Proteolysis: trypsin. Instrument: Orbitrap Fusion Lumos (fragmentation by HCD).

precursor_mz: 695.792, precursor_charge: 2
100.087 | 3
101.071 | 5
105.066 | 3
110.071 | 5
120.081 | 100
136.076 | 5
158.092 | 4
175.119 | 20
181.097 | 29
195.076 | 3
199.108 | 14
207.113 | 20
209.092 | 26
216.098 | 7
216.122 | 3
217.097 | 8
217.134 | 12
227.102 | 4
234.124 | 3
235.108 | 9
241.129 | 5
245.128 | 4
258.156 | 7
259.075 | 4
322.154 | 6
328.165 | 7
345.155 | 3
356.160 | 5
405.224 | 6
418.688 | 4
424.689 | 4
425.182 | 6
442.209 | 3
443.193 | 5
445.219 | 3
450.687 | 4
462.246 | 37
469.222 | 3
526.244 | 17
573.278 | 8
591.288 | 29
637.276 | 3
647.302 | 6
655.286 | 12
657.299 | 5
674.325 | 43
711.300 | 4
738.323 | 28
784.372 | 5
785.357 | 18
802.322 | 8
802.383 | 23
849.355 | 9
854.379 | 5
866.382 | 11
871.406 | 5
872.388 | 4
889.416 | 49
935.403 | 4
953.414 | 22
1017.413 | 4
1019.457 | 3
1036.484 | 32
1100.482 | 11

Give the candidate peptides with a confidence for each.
{"EPFSQM(+15.99)EGFM(+15.99)R": 0.99}

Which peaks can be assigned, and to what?
101.071 = imm(Q) | 120.081 = imm(F) | 158.092 = y1-NH3 | 175.119 = y1 | 199.108 = a2 | 209.092 = b2-H2O | 227.102 = b2 | 258.156 = y2-CH4SO | 322.154 = y2 | 356.160 = b3-H2O | 405.224 = y3-CH4SO | 443.193 = b4-H2O | 462.246 = y4-CH4SO | 469.222 = y3 | 526.244 = y4 | 591.288 = y5-CH4SO | 637.276 = y5-H2O | 655.286 = y5 | 738.323 = y6-CH4SO | 802.322 = y6 | 866.382 = y7-CH4SO | 953.414 = y8-CH4SO | 1017.413 = y8 | 1100.482 = y9-CH4SO